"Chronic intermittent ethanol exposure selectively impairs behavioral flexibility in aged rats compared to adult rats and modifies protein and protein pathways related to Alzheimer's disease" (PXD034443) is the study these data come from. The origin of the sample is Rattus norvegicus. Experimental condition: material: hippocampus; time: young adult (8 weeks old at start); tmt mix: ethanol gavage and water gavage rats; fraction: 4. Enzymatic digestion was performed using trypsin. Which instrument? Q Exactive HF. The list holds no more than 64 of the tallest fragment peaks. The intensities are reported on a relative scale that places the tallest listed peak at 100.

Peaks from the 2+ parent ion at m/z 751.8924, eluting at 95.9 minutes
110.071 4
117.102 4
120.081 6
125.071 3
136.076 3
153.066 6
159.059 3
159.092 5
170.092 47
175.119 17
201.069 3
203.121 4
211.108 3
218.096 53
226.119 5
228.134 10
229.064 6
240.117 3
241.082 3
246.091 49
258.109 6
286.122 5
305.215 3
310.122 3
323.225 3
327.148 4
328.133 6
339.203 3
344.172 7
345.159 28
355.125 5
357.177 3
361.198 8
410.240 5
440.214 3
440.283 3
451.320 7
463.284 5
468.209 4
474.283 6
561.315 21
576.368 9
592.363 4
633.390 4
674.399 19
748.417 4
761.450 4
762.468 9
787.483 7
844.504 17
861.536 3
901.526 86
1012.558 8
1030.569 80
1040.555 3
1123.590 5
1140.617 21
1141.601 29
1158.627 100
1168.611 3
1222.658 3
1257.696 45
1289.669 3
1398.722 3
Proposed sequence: NMVQEGGLLSLWR
Confidence: 0.99
Chemical formula: C66H107N19O19S
Explained intensity: 76%
Bonds covered: 11 of 12
Source protein: Mitochondrial adenyl nucleotide antiporter SLC25A23 (Slc25a23, M0R4V4)
Taxon: Rattus norvegicus
Peak assignments: Imm-W = 159.092, y1 = 175.119, a2 = 218.096, int. VQ = 228.134, b2-NH3 = 229.064, b2 = 246.091, int. QE = 258.109, b3-H2O = 327.148, b3-NH3 = 328.133, y2-NH3 = 344.172, b3 = 345.159, int. VQE = 357.177, y2 = 361.198, y3 = 474.283, y4 = 561.315, y5 = 674.399, y6 = 787.483, y7 = 844.504, y8 = 901.526, y9-H2O = 1012.558, y9 = 1030.569, y10-H2O = 1140.617, y10-NH3 = 1141.601, y10 = 1158.627, y11 = 1257.696